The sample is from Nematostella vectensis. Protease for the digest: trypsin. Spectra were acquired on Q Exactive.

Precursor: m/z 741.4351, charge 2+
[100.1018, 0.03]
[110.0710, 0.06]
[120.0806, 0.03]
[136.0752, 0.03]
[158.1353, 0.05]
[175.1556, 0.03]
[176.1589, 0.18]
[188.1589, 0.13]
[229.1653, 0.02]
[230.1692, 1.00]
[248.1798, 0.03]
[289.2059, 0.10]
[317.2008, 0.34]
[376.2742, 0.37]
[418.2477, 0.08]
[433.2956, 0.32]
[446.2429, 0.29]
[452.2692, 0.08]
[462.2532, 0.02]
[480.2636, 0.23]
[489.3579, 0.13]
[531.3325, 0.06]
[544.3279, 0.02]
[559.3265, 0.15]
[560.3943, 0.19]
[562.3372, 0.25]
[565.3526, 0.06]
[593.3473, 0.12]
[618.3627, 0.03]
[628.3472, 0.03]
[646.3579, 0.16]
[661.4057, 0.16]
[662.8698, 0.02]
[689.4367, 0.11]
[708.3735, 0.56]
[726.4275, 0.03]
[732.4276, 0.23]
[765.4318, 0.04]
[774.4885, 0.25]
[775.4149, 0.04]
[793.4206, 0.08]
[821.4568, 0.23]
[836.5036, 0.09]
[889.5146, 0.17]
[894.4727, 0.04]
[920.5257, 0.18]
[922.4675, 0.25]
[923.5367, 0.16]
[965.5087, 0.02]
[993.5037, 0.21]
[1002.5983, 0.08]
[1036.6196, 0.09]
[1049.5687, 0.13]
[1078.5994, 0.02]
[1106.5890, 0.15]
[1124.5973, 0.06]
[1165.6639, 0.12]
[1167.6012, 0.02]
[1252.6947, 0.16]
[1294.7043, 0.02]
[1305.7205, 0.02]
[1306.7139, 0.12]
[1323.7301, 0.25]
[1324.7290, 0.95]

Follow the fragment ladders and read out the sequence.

Since the precursor at m/z 741.4351 has charge 2+, its neutral mass is 1480.856 Da.

y fragments, read from the C-terminus, starting with one water and one proton (19.018):
y1 376.2742: +357.2564 = K(+229.16)
y2 489.3579: +113.0837 = L/I
y3 560.3943: +71.0364 = A
y4 689.4367: +129.0424 = E
y5 836.5036: +147.0669 = F
y6 923.5367: +87.0331 = S
y7 1036.6196: +113.0829 = L/I
y8 1165.6639: +129.0443 = E
MH+ minus the last y ion: 316.20 = S with the terminal +229.16

Reading from the N-terminal end, the b series starts at a proton (1.007):
b1 317.2008: +316.1935 = S with the terminal +229.16
b2 446.2429: +129.0421 = E
b3 559.3265: +113.0836 = L/I
b4 646.3579: +87.0314 = S
b5 793.4206: +147.0627 = F
b6 922.4675: +129.0469 = E
b7 993.5037: +71.0362 = A
b8 1106.5890: +113.0853 = L/I
Delta mass, final b ion to full peptide (MH+ minus water): 357.26 = K(+229.16)

The matching sequence is [TMT6plex]-SELSFEALK[TMT6plex], which has a calculated mass of 1480.854 Da. Telling L from I takes more than these masses.

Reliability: very high, 99%
Labelled peaks:
- imm(F), 120.0806
- intact tag, 230.1692
- a(1), 289.2059
- b(1), 317.2008
- y(1), 376.2742
- a(2), 418.2477
- b(2), 446.2429
- y(2), 489.3579
- a(3), 531.3325
- b(3), 559.3265
- y(3), 560.3943
- a(4), 618.3627
- b(4)-18, 628.3472
- b(4), 646.3579
- y(4), 689.4367
- prec-18^2, 732.4276
- a(5), 765.4318
- b(5)-18, 775.4149
- b(5), 793.4206
- y(5), 836.5036
- a(6), 894.4727
- b(6), 922.4675
- y(6), 923.5367
- a(7), 965.5087
- b(7), 993.5037
- y(7), 1036.6196
- a(8), 1078.5994
- b(8), 1106.5890
- y(8), 1165.6639